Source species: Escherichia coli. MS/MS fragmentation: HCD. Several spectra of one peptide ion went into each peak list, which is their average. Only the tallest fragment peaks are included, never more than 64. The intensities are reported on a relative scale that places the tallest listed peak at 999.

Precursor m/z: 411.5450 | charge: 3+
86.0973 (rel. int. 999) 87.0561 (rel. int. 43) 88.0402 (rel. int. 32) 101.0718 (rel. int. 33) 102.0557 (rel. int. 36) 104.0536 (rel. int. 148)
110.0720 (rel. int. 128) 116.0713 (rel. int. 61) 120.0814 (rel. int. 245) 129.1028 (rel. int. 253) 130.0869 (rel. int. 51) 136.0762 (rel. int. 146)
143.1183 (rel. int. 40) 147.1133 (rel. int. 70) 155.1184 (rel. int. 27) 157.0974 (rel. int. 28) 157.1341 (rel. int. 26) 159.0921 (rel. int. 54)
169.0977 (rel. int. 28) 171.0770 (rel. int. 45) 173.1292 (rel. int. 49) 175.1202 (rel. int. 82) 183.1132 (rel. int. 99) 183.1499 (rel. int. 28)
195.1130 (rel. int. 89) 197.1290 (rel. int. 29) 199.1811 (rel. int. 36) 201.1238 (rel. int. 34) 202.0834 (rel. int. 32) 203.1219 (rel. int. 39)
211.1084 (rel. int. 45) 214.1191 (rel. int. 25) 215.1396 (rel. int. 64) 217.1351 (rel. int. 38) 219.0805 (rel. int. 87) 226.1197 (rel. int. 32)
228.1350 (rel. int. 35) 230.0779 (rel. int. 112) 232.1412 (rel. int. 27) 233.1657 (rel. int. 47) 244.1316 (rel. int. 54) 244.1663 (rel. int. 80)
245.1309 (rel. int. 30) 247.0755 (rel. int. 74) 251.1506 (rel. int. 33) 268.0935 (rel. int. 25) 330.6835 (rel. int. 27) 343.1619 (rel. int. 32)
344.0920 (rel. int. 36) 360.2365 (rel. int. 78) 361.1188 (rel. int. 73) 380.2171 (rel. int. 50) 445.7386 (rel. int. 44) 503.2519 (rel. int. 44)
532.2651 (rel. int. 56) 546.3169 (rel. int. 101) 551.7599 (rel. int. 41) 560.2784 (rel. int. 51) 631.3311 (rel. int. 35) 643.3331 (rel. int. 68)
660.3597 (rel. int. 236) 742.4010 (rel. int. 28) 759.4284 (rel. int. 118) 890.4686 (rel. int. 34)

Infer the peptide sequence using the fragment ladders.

The precursor has m/z 411.5450 and charge 3+, which gives a neutral mass of 1231.613 Da.

The y-ion series, read from the C-terminus, with a start of 19.018 (water plus a proton):
y1 147.1133: +128.0955 = K
y3 360.2365: +213.1232 = a mass that would fit G + R, or N + V
y4 546.3169: +186.0804 = W
y5 660.3597: +114.0428 = N
y6 759.4284: +99.0687 = V
y7 890.4686: +131.0402 = M
Last y ion to whole peptide (MH+): 342.15 = an unread stretch

b-ion series, N-terminus onward, starting at 1.007 (a proton):
b2 228.1350: +227.1277 = a mass that would fit A + R, or L/I + N, or Q + V
b3 343.1619: +115.0269 = D

From these steps alone: <gap 227.1277>DMVNW<gap 213.1232>K.

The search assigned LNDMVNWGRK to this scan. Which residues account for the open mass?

LN accounts for the 227.1277 gap (calc. 227.127).
GR accounts for the 213.1232 gap (calc. 213.123).
Peptide mass: 1231.613 Da (calculated).

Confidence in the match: 99%
Fragment matches: 86.0973 [imm. L/I], 129.1028 [y1-H2O], 660.3597 [y5], 104.0536 [imm. M], 759.4284 [y6], 230.0779 [ND internal], 546.3169 [y4], 219.0805 [DM-CO internal], 360.2365 [y3], 247.0755 [DM internal], 361.1188 [NDM internal], 147.1133 [y1], 643.3331 [y5-NH3], 159.0921 [imm. W], 560.2784 [y9²⁺], 130.0869 [y1-NH3], 380.2171 [y6²⁺], 211.1084 [b2-NH3], 503.2519 [y8²⁺], 445.7386 [y7²⁺], 87.0561 [imm. N], 551.7599 [y9-NH3²⁺], 228.1350 [b2], 890.4686 [y7], 88.0402 [imm. D], 343.1619 [b3], 202.0834 [ND-CO internal], 742.4010 [y6-NH3], 330.6835 [y5²⁺], 214.1191 [VN internal]